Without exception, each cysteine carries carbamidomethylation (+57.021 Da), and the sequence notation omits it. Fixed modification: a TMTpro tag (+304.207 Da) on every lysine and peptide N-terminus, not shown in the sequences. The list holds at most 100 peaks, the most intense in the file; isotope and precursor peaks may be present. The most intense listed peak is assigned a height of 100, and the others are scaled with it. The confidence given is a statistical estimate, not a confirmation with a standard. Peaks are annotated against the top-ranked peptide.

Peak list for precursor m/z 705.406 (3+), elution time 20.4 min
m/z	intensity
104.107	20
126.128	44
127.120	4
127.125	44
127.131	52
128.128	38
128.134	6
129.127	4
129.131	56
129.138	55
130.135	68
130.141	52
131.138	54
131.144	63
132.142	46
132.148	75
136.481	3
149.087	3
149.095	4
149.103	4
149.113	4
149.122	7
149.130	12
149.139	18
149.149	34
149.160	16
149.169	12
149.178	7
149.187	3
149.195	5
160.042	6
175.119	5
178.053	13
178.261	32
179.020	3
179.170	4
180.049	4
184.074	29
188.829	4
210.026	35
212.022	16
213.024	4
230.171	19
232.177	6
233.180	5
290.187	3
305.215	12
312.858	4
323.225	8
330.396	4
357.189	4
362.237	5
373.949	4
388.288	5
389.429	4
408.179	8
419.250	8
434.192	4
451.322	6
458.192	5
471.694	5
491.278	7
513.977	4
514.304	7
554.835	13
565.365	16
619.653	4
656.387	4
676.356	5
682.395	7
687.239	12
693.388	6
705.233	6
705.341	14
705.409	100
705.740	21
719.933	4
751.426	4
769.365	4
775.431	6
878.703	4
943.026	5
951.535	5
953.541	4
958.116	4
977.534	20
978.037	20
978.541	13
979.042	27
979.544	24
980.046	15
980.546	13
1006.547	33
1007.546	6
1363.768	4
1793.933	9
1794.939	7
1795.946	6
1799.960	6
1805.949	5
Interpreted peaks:
451.32  y1 +K
565.37  y2 +N
751.43  y4 +AD
1006.55  y7 +PSA
719.93  y8++ +K
362.24  b1 +G
491.28  b2 +E
676.36  b4 +AN
554.84  b5++ +K
1363.77  b8 +PSA
682.40  b8++
775.43  b10++ +AD
705.41  parent+++
305.22  whole tag
126.13  reporter ion
127.12  reporter ion
127.13  reporter ion
127.13  reporter ion
128.13  reporter ion
128.13  reporter ion
129.13  reporter ion
129.13  reporter ion
129.14  reporter ion
130.14  reporter ion
130.14  reporter ion
131.14  reporter ion
131.14  reporter ion
132.14  reporter ion
132.15  reporter ion
705.74  parent+++ M+1
1007.55  y7 M+1
Best hit: GEANKPSAADNK (confident)
Modifications: only the fixed ones | Molecular formula: C72[13C]21H155N19[15N]6O29 | Calculated monoisotopic mass: 2113.1949 Da | Species: Mus musculus | Observed mass: 2113.196 Da

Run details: The origin of the sample is Mus musculus. The sample: material: heart. The digesting enzyme was trypsin. MS/MS on Orbitrap Fusion Lumos, fragmentation by HCD.